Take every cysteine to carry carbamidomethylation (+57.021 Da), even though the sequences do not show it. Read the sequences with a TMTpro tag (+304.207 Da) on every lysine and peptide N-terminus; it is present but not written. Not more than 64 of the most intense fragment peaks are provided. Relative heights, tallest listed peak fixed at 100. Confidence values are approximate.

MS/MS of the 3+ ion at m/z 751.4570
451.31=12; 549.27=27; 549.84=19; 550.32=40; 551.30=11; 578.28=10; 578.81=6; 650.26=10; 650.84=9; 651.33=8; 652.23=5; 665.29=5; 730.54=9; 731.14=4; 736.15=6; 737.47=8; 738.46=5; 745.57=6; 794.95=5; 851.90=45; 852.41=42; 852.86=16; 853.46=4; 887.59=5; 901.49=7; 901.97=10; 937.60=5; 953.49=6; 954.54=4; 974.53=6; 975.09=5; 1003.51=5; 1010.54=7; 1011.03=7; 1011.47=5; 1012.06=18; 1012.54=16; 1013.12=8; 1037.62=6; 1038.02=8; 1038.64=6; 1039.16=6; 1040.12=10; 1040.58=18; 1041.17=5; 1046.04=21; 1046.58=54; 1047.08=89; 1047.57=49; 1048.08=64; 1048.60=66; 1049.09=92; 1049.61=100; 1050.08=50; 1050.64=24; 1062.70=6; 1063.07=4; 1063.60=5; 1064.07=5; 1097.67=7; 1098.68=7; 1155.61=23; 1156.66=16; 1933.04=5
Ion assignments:
ion	m/z
y1	451.31
y2	550.32
y3	665.29
y4	1097.67
y4²⁺	549.27
y6²⁺	650.26
b1	737.47
b3	953.49
b4	1040.58
b5	1155.61
b5²⁺	578.28
b7²⁺	851.90
b8²⁺	901.97
prec-H2O³⁺	745.57
y2 isotope	551.30
b3 isotope	954.54
b5 isotope	1156.66
Sequence: KSESDKDVK
Match confidence: 0.90
Modifications: only the fixed ones
Monoisotopic mass: 2251.3530 Da
Error: -1.7 ppm
Explained intensity: 22%
Source protein: Serine/arginine-rich splicing factor 11 (SRSF11, Q05519)
Precursor neutral mass: 2251.349 Da
Residues the ladder does not order: S2-E3

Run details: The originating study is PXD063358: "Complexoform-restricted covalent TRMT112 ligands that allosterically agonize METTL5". The biological material was derived from Homo sapiens. Sample details: strain: Ramos; material: cells; extract: streptavidin enrichment of probe-labelled proteins (protein-directed ABPP); method: TMT multiplex, MS3, Orbitrap; multiplexed conditions: DMSO or competitors FWG-1A, FWG-1B, FWG-2A, FWG-2B (50 µM, 3 h) followed by alkyne probes FWG-3A, FWG-3B, FWG-4A, FWG-4B (10 µM, 1 h); fraction: 07. enzyme=trypsin. Fragmentation mode: CID. Low-resolution MS/MS; allow 0.5 m/z on fragment masses.